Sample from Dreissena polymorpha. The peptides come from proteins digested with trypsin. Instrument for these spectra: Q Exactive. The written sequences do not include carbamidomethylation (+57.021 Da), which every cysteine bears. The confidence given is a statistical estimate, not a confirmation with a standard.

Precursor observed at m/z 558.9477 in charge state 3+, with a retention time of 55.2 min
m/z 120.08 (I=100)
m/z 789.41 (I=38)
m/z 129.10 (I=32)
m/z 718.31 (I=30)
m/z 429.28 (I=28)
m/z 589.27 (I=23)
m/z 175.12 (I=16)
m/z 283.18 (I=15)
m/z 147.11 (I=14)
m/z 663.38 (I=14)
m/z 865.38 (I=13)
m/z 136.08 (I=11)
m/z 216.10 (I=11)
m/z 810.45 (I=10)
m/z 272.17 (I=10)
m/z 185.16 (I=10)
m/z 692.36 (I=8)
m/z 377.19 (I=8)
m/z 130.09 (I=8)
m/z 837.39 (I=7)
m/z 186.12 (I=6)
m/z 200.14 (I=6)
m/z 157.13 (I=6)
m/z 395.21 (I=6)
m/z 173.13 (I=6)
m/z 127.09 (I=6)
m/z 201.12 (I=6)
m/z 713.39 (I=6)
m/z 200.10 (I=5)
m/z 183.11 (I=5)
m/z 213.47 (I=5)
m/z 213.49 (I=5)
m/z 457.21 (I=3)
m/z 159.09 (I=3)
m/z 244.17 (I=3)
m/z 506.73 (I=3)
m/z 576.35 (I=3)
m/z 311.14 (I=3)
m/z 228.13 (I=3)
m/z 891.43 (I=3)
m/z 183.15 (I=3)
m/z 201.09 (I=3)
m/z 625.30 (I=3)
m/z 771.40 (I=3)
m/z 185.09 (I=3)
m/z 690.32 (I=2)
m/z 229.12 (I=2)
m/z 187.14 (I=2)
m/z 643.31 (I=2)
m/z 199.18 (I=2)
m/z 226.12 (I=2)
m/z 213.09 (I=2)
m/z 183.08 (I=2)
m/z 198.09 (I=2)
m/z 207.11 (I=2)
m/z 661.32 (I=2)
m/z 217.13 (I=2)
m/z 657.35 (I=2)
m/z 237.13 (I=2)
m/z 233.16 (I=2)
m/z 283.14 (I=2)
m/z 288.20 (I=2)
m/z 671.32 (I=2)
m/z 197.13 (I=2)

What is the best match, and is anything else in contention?
1. RYGPDEFFSFPGKK - 0.99

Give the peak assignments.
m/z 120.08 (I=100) immonium F
m/z 789.41 (I=38) n/a
m/z 129.10 (I=32) y(1)-H2O
m/z 718.31 (I=30) b(6)
m/z 429.28 (I=28) y(4)
m/z 589.27 (I=23) b(5)
m/z 175.12 (I=16) n/a
m/z 283.18 (I=15) PGK internal
m/z 147.11 (I=14) y(1)
m/z 663.38 (I=14) y(6)
m/z 865.38 (I=13) b(7)
m/z 136.08 (I=11) immonium Y
m/z 216.10 (I=11) n/a
m/z 810.45 (I=10) y(7)
m/z 272.17 (I=10) n/a
m/z 185.16 (I=10) n/a
m/z 692.36 (I=8) n/a
m/z 377.19 (I=8) b(3)
m/z 130.09 (I=8) y(1)-NH3
m/z 837.39 (I=7) a(7)
m/z 186.12 (I=6) GK internal
m/z 200.14 (I=6) n/a
m/z 157.13 (I=6) n/a
m/z 395.21 (I=6) n/a
m/z 173.13 (I=6) n/a
m/z 127.09 (I=6) n/a
m/z 201.12 (I=6) n/a
m/z 713.39 (I=6) n/a
m/z 200.10 (I=5) n/a
m/z 183.11 (I=5) n/a
m/z 213.47 (I=5) n/a
m/z 213.49 (I=5) n/a
m/z 457.21 (I=3) n/a
m/z 159.09 (I=3) n/a
m/z 244.17 (I=3) n/a
m/z 506.73 (I=3) b(8)++
m/z 576.35 (I=3) y(5)
m/z 311.14 (I=3) n/a
m/z 228.13 (I=3) n/a
m/z 891.43 (I=3) n/a
m/z 183.15 (I=3) n/a
m/z 201.09 (I=3) n/a
m/z 625.30 (I=3) n/a
m/z 771.40 (I=3) n/a
m/z 185.09 (I=3) PD-CO internal
m/z 690.32 (I=2) a(6)
m/z 229.12 (I=2) n/a
m/z 187.14 (I=2) n/a
m/z 643.31 (I=2) n/a
m/z 199.18 (I=2) n/a
m/z 226.12 (I=2) n/a
m/z 213.09 (I=2) PD internal
m/z 183.08 (I=2) n/a
m/z 198.09 (I=2) n/a
m/z 207.11 (I=2) n/a
m/z 661.32 (I=2) n/a
m/z 217.13 (I=2) n/a
m/z 657.35 (I=2) n/a
m/z 237.13 (I=2) n/a
m/z 233.16 (I=2) n/a
m/z 283.14 (I=2) n/a
m/z 288.20 (I=2) n/a
m/z 671.32 (I=2) n/a
m/z 197.13 (I=2) n/a

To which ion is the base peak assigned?
m/z: 120.08 | Ion: immonium F | Description: the immonium ion of phenylalanine

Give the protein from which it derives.
Neurobeachin (DPMN_159524, A0A9D4IQR6), residues 128 to 141.

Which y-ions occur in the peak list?
y1, y4, y5, y6 and y7.

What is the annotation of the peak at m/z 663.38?
The ion at m/z 663.38 is y(6), corresponding to the last 6 residues (SFPGKK), charge 1+.